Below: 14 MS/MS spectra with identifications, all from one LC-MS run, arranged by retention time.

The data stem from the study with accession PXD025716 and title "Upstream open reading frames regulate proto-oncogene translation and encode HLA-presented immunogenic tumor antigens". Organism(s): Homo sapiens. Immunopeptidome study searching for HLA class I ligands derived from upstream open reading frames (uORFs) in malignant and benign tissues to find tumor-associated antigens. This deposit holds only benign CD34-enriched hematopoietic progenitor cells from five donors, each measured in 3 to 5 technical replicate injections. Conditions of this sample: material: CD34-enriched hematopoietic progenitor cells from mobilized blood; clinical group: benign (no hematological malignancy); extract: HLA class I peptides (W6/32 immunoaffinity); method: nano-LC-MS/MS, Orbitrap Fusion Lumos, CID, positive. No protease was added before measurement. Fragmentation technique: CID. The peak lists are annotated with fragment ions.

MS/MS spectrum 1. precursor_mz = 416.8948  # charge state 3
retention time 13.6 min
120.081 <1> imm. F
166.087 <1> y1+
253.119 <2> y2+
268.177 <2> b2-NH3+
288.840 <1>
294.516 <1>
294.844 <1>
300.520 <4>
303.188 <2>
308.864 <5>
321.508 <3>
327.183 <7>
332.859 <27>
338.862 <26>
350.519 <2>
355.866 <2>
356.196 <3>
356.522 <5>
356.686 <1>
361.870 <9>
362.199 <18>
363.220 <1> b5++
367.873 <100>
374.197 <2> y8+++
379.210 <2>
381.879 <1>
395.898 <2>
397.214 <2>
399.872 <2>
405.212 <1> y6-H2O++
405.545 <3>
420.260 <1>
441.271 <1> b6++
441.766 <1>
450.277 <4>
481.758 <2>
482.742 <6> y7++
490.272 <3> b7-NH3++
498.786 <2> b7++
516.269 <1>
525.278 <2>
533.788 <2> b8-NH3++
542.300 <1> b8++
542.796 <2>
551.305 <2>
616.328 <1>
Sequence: KRHFRRDSF 90%
Modified residues: none | From protein: Matrin-3 (MATR3, P43243) | Species: Homo sapiens

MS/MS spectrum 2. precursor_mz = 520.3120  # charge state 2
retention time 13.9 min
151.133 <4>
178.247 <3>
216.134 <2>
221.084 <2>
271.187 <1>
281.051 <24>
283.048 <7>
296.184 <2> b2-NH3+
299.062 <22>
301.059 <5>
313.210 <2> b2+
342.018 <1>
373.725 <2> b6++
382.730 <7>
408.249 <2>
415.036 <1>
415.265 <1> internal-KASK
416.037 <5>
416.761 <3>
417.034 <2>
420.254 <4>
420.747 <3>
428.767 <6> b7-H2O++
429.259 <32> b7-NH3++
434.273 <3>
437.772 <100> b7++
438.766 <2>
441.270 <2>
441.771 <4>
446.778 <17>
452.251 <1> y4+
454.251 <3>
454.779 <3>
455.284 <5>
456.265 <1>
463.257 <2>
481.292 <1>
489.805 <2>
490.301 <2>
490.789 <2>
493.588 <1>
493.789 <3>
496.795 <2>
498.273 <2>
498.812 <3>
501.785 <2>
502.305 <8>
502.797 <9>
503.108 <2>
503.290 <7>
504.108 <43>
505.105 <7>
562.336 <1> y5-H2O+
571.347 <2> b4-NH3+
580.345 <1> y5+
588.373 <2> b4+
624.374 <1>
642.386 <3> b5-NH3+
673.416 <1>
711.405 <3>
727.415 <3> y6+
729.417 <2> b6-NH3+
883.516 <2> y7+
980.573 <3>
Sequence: RRFKASKF 99%
Modified residues: none | From protein: Glycogen phosphorylase, liver form (PYGL, P06737) | Species: Homo sapiens

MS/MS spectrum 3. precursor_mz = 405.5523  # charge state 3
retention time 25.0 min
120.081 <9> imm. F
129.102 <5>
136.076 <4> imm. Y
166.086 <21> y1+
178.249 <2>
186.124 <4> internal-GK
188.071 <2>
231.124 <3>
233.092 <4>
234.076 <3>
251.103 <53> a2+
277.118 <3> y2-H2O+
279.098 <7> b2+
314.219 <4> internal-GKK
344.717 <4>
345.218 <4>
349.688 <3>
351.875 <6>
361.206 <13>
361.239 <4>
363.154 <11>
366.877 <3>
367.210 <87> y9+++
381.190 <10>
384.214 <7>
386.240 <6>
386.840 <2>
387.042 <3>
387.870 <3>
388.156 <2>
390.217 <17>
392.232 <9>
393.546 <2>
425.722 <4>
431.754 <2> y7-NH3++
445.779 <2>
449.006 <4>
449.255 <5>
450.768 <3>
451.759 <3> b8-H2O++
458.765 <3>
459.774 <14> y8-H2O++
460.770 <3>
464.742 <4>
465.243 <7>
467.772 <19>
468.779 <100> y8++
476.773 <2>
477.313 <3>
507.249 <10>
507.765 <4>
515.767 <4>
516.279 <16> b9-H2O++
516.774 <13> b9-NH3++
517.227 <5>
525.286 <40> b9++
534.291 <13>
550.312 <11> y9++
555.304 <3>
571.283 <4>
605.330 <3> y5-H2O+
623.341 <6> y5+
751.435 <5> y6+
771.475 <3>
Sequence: DYGKKSKLEF 99%
Modified residues: none

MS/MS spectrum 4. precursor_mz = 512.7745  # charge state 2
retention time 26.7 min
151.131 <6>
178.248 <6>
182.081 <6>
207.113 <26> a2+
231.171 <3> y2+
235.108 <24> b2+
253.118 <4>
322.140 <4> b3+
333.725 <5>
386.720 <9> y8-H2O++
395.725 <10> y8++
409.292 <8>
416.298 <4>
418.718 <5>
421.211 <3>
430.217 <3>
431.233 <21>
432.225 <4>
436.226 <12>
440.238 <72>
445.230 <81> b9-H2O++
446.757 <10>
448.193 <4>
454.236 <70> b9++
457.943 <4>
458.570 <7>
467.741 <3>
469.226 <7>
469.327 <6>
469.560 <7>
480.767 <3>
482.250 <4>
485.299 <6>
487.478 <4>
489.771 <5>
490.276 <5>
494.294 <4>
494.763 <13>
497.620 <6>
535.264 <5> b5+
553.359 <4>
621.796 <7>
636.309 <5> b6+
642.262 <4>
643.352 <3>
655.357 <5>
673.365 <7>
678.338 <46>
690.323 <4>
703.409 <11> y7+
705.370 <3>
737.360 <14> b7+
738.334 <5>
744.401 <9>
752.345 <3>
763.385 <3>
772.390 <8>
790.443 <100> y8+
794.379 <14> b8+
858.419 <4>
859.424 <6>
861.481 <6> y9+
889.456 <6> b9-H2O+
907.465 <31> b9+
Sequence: YASGRTTGIV 99%
Modified residues: none

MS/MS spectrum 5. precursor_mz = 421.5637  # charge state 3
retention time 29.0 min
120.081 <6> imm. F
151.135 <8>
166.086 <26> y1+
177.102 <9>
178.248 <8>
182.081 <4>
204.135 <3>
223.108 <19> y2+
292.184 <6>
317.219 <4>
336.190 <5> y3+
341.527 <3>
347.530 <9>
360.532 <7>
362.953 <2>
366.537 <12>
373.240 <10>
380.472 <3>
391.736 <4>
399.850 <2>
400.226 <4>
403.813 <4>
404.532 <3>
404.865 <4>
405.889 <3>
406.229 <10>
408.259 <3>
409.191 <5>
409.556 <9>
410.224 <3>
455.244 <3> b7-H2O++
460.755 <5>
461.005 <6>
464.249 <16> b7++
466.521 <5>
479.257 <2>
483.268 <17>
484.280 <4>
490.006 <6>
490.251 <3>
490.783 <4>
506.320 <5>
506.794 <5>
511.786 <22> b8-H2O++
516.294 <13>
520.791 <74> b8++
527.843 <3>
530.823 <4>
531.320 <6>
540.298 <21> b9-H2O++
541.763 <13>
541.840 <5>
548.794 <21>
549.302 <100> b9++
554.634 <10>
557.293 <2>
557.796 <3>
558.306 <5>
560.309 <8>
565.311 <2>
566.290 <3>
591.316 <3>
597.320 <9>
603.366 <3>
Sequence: RRKDHSFLGF 90%
Modified residues: none | From protein: Src kinase-associated phosphoprotein 2 (SKAP2, O75563) | Species: Homo sapiens

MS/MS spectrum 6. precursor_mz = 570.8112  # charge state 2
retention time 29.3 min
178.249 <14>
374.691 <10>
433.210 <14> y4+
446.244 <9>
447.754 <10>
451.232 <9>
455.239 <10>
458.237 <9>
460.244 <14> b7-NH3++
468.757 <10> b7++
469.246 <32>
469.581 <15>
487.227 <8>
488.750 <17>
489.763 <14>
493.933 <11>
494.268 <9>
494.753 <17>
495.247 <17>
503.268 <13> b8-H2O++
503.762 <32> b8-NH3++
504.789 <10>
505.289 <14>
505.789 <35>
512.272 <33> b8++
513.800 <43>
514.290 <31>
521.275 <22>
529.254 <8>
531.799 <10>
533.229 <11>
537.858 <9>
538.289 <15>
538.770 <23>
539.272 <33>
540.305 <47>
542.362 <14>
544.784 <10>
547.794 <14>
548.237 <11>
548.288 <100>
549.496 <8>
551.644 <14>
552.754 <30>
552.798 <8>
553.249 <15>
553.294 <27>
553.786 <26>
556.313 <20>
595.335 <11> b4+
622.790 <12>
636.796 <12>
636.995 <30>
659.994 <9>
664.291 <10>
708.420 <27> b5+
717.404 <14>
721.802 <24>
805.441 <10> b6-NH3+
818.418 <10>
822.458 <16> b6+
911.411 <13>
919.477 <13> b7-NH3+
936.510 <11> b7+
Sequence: KRFYLNNSV 99%
Modified residues: none | From protein: Cyclin-H (CCNH, P51946) | Species: Homo sapiens

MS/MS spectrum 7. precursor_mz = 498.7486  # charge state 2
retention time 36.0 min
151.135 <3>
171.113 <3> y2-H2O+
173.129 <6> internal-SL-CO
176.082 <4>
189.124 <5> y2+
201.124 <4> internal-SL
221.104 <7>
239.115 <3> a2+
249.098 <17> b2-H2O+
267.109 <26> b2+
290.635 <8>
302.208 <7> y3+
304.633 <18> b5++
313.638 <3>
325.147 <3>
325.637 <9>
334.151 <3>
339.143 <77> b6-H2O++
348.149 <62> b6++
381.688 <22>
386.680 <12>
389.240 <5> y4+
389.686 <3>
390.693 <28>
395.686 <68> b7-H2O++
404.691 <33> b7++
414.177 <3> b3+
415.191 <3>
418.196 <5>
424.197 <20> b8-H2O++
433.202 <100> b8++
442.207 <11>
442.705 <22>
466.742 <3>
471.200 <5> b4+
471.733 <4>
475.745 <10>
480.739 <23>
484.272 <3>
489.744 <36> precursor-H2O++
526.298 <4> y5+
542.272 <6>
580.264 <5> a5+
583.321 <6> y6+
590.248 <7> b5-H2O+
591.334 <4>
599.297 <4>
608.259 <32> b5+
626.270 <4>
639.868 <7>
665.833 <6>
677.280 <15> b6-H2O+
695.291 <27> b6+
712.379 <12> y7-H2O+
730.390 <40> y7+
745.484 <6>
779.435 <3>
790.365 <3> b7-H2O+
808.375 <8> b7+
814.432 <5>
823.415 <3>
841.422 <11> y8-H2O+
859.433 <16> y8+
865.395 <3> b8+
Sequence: HEFGHSLGL 99%
Modified residues: none

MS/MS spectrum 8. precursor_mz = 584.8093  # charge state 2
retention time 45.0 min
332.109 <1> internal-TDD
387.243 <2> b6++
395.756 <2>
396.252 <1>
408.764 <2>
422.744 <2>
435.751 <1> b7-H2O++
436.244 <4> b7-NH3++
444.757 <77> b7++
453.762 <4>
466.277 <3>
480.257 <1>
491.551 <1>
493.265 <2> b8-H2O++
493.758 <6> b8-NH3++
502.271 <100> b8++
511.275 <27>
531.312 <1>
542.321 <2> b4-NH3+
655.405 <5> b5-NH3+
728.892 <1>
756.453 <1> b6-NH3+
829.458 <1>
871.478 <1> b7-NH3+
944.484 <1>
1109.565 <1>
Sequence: RRVFITDDF 90%
Modified residues: none | From protein: Endoplasmin (HSP90B1, P14625) | Species: Homo sapiens

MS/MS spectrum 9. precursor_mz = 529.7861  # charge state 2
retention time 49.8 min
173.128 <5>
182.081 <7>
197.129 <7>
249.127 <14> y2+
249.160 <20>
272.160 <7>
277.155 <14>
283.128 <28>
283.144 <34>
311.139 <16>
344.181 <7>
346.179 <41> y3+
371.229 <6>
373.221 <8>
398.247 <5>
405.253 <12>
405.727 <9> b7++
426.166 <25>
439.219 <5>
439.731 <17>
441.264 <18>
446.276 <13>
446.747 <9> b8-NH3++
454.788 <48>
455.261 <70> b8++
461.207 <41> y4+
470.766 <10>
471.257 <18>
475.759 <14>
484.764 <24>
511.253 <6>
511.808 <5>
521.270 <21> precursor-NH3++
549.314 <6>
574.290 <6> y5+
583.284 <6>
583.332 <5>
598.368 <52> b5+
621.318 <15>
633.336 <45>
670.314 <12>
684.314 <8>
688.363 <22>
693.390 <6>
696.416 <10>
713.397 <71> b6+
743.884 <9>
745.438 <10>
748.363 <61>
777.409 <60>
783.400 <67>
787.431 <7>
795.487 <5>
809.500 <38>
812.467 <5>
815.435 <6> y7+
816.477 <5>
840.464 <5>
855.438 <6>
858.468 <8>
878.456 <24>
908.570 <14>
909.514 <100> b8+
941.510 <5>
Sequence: SRLQIDPVM 99%
Modified residues: none | From protein: Zinc finger CCCH domain-containing protein 14 (ZC3H14, Q6PJT7) | Species: Homo sapiens
Probably mixed in: GRYMIGVTY/2 at m/z 530.27, with 182.081 = y1+, 283.128 = y2+, 439.219 = y4+, 621.318 = b5+, 777.409 = b7+, 878.456 = b8+

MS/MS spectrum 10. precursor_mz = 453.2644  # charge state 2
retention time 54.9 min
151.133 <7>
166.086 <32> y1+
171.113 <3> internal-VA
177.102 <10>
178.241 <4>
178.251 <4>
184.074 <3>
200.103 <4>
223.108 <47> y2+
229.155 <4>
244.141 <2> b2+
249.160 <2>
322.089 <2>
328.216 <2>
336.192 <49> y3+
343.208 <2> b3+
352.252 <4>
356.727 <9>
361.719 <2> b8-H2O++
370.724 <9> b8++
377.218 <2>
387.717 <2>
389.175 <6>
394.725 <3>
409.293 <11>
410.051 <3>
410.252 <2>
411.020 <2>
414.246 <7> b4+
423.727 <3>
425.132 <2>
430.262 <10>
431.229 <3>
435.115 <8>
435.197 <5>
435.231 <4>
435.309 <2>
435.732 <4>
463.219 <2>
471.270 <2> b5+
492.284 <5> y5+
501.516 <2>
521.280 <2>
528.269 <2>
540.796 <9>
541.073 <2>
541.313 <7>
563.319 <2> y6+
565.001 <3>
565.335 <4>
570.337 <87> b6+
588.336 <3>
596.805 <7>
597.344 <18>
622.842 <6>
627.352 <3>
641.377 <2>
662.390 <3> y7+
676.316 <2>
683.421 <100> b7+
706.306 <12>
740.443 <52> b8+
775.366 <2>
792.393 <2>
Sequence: SRVAGVLGF 99%
Modified residues: none | From protein: N-terminal kinase-like protein (SCYL1, Q96KG9) | Species: Homo sapiens

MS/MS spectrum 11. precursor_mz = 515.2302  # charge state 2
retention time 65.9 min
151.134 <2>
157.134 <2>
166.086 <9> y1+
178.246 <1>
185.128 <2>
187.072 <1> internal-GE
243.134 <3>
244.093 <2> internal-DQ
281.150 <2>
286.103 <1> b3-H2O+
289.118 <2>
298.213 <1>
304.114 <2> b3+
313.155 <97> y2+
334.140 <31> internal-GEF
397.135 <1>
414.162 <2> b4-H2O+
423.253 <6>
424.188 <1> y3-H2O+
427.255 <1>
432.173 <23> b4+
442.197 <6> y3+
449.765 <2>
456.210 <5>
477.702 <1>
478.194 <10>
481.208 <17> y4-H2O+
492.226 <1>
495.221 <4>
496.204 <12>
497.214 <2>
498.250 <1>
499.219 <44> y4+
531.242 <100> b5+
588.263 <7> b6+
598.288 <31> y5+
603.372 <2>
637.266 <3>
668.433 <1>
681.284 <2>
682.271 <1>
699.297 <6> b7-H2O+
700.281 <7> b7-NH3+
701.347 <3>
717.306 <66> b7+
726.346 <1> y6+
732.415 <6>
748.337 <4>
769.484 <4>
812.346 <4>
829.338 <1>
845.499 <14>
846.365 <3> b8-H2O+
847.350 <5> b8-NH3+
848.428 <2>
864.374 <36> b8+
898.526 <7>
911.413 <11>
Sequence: STDQVGEFF 99%
Modified residues: none | From protein: TATA-binding protein-associated factor 2N (TAF15, Q92804) | Species: Homo sapiens

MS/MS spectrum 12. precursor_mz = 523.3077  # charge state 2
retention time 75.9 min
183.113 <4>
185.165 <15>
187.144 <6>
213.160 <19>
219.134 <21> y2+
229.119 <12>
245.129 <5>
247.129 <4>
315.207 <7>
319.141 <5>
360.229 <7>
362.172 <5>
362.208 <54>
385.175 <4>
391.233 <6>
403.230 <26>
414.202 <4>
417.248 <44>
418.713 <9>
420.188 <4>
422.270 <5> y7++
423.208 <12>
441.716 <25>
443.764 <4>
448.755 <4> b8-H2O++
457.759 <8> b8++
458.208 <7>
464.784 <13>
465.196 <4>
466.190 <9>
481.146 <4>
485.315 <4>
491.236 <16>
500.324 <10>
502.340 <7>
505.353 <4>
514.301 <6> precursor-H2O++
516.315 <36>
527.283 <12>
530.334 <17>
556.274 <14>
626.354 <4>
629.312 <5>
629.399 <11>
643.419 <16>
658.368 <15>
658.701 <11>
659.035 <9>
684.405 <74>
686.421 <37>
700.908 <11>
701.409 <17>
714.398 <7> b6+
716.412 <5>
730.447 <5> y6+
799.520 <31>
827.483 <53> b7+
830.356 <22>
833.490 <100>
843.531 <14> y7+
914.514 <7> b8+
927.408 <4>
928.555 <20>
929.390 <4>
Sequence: AMLERLLSL 90%
Modified residues: none | From protein: Kinesin-like protein KIF22 (KIF22, Q14807) | Species: Homo sapiens
Probably mixed in: VLFGLLREV/2 at m/z 523.32, with 213.160 = b2+, 247.129 = y2+, 360.229 = b3+, 403.230 = y3+, 417.248 = b4+, 516.315 = y4+, 530.334 = b5+, 629.399 = y5+, 643.419 = b6+, 686.421 = y6+, 799.520 = b7+, 833.490 = y7+

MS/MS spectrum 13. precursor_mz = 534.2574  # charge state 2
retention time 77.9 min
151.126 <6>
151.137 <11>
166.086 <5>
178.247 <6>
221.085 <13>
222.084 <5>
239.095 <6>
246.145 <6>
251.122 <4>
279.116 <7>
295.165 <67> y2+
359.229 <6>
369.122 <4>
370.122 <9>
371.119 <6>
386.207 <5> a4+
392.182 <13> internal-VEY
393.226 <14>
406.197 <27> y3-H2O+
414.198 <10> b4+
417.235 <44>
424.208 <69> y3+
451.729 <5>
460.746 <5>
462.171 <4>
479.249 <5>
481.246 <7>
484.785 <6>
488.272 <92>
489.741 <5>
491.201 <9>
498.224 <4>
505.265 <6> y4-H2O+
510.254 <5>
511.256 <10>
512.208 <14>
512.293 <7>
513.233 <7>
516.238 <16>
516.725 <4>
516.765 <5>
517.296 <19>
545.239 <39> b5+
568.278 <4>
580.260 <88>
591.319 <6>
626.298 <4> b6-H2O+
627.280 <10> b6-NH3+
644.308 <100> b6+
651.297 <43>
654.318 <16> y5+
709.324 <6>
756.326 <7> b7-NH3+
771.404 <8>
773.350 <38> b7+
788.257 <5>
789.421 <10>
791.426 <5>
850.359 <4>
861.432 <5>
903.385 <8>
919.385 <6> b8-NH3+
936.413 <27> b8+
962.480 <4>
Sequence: GLNEMVEYI 99%
Modified residues: none | From protein: Serine/threonine-protein phosphatase 2A 56 kDa regulatory subunit delta isoform (PPP2R5D, Q14738) | Species: Homo sapiens

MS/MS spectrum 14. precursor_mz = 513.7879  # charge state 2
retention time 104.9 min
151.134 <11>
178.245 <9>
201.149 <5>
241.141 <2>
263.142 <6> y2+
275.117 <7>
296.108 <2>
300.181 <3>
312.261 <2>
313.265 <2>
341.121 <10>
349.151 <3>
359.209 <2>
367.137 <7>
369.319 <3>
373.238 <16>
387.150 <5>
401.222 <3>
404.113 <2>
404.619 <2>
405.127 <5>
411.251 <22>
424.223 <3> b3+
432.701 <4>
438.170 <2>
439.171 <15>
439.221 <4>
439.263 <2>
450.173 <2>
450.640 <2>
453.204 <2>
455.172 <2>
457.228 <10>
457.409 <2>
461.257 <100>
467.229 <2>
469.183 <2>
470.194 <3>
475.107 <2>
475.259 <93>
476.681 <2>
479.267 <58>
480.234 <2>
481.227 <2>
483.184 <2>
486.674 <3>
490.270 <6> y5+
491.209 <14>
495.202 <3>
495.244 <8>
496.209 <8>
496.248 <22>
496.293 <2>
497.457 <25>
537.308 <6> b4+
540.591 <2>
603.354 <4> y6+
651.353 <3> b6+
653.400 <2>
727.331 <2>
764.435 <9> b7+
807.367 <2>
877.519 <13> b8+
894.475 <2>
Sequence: YLFLGGILM 90%
Modified residues: none | From protein: Bax inhibitor 1 (TMBIM6, P55061) | Species: Homo sapiens